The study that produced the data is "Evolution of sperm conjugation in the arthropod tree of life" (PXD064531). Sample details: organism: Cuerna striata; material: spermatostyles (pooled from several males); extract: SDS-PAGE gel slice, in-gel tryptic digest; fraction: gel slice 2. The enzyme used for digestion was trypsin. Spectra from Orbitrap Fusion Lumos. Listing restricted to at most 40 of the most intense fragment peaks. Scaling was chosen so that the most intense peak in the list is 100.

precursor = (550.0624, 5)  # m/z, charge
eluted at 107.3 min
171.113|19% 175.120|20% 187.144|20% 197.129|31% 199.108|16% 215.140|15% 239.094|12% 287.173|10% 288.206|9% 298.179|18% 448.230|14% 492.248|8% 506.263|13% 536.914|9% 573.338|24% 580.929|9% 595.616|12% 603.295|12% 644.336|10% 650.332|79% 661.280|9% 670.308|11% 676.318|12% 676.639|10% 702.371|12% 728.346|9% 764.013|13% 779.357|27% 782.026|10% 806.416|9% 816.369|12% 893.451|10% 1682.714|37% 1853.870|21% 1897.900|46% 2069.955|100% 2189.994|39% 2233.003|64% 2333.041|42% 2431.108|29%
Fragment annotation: nothing assigned
Top candidate: unidentified